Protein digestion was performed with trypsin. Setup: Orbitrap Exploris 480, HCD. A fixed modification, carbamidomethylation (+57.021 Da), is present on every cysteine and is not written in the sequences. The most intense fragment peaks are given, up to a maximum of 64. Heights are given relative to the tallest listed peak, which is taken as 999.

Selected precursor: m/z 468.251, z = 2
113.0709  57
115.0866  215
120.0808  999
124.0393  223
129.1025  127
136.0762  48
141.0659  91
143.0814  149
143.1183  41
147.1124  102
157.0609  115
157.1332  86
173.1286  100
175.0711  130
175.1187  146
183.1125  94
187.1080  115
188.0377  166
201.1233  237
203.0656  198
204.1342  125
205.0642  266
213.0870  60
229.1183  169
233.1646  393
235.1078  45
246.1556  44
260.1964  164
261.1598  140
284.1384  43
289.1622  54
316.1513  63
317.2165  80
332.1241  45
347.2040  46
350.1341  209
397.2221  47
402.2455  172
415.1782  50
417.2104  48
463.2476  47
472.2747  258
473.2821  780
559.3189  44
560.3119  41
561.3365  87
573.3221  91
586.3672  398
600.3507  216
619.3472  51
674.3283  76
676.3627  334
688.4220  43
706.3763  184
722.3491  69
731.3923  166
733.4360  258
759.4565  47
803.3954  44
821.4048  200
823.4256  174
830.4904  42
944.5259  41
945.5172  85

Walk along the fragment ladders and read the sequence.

For the precursor at m/z 468.251 in charge state 2+, the neutral mass is 934.487 Da.

Take water plus a proton (19.018) as the start and read the y series from the C-terminus:
y1 175.1187: +156.1009 = R
y2 289.1622: +114.0435 = N
y3 402.2455: +113.0833 = L/I
y4 473.2821: +71.0366 = A
y5 586.3672: +113.0851 = L/I
y6 733.4360: +147.0688 = F
Gap from the last y ion to MH+: 202.06 = a gap that could be A + M, or D + S

The b series goes from the N-terminus, and its starting value is a proton (1.007):
b2 203.0656: +202.0583 = a gap that could be A + M, or D + S
b3 350.1341: +147.0685 = F

Sequence with mass gaps: [gap 202.0583]FLALNR. L = Leu or Ile.

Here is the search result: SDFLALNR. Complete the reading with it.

SD weighs 202.059, for the gap of 202.0583.
The whole peptide comes to 934.487 Da, against 934.487 measured.

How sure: high
Ions assigned: F immonium 120.0808, a2 175.0711, y1 175.1187, b2 203.0656, y2 289.1622, b3-18 332.1241, b3 350.1341, y3 402.2455, y4 473.2821, y5 586.3672, y6 733.4360
Probably mixed in: LDSFPDIK, 2+, precursor 467.75. Ions: y1 147.1124, b2 229.1183, y2 260.1964, b3 316.1513, y4 472.2747, y5 619.3472, y6 706.3763, y7 821.4048